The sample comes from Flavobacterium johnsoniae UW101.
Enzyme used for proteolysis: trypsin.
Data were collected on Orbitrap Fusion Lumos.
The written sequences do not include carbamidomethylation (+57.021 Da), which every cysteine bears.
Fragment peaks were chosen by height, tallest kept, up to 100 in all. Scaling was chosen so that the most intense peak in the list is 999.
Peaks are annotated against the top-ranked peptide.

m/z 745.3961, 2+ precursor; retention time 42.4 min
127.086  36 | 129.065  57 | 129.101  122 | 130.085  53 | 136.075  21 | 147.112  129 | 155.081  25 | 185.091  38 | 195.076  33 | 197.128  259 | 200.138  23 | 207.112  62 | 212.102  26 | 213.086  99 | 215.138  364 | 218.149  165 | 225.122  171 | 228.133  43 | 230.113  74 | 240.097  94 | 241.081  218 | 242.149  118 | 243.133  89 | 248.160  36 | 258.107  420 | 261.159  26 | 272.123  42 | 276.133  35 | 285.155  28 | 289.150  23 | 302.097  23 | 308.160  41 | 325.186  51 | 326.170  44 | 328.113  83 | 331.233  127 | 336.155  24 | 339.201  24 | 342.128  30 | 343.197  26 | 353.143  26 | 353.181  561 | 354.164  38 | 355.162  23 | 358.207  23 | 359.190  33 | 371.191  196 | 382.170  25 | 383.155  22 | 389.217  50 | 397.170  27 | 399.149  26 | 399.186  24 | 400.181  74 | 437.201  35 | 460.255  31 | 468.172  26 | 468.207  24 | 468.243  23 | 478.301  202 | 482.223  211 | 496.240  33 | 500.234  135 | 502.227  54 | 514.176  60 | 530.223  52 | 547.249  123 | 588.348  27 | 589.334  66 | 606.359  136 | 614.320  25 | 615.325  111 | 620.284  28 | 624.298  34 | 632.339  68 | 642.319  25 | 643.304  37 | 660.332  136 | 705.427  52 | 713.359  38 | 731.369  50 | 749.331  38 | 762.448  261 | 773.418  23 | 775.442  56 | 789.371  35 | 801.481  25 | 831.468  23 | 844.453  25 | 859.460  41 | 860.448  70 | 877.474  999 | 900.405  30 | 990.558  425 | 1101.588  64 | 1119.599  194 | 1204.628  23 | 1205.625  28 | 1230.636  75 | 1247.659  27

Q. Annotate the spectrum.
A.
m/z 147.11: y1
m/z 218.15: y2
m/z 331.23: y3
m/z 478.30: y4
m/z 606.36: y5
m/z 705.43: y6
m/z 762.45: y7
m/z 877.47: y8
m/z 990.56: y9
m/z 1119.60: y10
m/z 1247.66: y11
m/z 243.13: b2
m/z 371.19: b3
m/z 500.23: b4
m/z 129.10: y1-H2O
m/z 130.09: y1-NH3
m/z 200.14: y2-H2O
m/z 589.33: y5-NH3
m/z 860.45: y8-NH3
m/z 1101.59: y10-H2O
m/z 1230.64: y11-NH3
m/z 615.33: y11-H2O++
m/z 225.12: b2-H2O
m/z 353.18: b3-H2O
m/z 354.16: b3-NH3
m/z 482.22: b4-H2O
m/z 215.14: a2
m/z 343.20: a3
m/z 228.13: int(VQ)
m/z 230.11: int(QE-CO)
m/z 240.10: int(QE-H2O)
m/z 242.15: int(LQ)
m/z 258.11: int(QE)
m/z 261.16: int(FL)
m/z 272.12: int(N[Deamidated]GV)
m/z 276.13: int(QF)
m/z 285.16: int(GVQ)
m/z 389.22: int(QFL)
m/z 400.18: int(N[Deamidated]GVQ)
m/z 460.26: int(QFLA)

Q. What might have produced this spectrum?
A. {"ELQEIN[Deamidated]GVQFLAK": "near certain, 99%"}

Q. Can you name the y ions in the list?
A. y1, y2, y3, y4, y5, y6, y7, y8, y9, y10 and y11.

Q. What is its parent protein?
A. Alanine--tRNA ligase (alaS, A5FIP9), residues 770 to 782.